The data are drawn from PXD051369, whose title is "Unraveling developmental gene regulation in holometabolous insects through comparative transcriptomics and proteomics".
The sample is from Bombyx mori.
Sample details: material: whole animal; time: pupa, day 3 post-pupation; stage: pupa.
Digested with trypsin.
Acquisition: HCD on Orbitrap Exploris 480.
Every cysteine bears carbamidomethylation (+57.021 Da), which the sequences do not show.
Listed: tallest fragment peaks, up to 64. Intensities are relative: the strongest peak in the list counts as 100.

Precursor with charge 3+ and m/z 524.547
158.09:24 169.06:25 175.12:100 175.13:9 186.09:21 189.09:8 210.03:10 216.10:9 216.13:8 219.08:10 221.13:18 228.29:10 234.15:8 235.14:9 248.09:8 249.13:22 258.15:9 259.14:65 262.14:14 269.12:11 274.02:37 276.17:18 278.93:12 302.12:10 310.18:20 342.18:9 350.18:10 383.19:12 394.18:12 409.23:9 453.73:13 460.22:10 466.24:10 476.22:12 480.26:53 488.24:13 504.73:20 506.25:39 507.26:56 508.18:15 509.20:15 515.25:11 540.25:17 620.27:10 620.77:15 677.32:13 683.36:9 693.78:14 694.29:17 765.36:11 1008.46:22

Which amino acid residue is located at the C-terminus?
Lysine, K.

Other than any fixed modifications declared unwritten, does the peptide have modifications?
Yes. To report: oxidation on M3.

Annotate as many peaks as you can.
158.09 = a2, 169.06 = b2-NH3, 186.09 = b2, 383.19 = y7++, 394.18 = y3, 476.22 = y9++, 504.73 = y10++, 509.20 = y4, 540.25 = y11++, 620.27 = y12++, 620.77 = y12++ 13C, 693.78 = y13++, 694.29 = y13++ 13C, 765.36 = y7, 1008.46 = y10

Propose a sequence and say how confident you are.
* GQM(+15.99)CAGGEAGKDSCK, 0.99

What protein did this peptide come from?
Phenoloxidase-activating enzyme (PPAE, Q9XXV0), residues 374 to 388 (shared; other genes: 1).

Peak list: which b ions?
b2.

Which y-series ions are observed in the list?
y3, y4, y7, y9, y10, y11, y12 and y13.

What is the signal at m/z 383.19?
m/z 383.19 is y7++: the last 7 residues (AGKDSCK), charge 2+.